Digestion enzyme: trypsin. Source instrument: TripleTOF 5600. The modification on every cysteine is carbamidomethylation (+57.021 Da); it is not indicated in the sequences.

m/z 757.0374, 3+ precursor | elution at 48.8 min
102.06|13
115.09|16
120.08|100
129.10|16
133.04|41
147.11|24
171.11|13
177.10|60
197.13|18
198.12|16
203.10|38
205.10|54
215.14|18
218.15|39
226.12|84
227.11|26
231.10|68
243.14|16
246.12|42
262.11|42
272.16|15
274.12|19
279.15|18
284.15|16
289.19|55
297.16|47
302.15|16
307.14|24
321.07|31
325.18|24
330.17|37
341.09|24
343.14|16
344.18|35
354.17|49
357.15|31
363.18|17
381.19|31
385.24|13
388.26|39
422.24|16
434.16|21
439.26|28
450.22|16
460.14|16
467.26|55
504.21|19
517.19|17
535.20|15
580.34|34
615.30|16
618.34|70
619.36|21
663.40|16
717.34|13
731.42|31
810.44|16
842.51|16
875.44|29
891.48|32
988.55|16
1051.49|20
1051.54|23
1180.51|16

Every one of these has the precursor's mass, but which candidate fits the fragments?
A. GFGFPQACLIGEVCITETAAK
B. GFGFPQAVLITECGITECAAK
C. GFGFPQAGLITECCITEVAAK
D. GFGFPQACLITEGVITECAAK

Choice C (GFGFPQAGLITECCITEVAAK). For the b and y ions, the match counts are 5 for A, 5 for B, 11 for C and 5 for D.

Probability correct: 99%
Peak annotations: 147.11: y1, 218.15: y2, 289.19: y3, 388.26: y4, 618.34: y6, 731.42: y7, 1051.49: y9, 1180.51: y10, 205.10: b2, 262.11: b3, 875.44: b9, 272.16: y3-NH3, 177.10: a2, 297.16: int(PQA), 302.15: int(GFP), 344.18: int(ITE), 385.24: int(GLIT), 467.26: int(PQAGL), 504.21: int(ITEC), 535.20: int(CCIT), 580.34: int(PQAGLI), 120.08: imm. F, 133.04: imm. C(cam)